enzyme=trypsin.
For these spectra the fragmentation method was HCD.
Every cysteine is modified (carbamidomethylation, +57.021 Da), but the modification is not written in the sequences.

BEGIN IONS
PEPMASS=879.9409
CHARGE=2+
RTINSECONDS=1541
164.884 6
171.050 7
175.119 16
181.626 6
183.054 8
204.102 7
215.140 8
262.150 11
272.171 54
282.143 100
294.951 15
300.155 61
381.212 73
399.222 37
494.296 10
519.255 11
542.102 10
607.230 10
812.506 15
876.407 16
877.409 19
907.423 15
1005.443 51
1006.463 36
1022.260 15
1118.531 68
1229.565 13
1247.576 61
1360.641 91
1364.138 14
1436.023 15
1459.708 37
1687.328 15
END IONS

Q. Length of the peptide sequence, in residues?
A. 14 residues.

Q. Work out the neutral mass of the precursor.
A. The calculation (m/z − 1.00728) × 2 returns 1757.867 Da.

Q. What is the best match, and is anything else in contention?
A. (ac)-EKVLELEDELQESR [confident]

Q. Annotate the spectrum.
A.
b_2-H2O: 282.143
y_11: 1360.641
b_3-H2O: 381.212
y_9: 1118.531
b_2: 300.155
y_10: 1247.576
y_8: 1005.443
b_3: 399.222
y_12: 1459.708
y_1: 175.119
y_7: 876.407
y_10-H2O: 1229.565
y_4: 519.255
y_2: 262.150
b_4-H2O: 494.296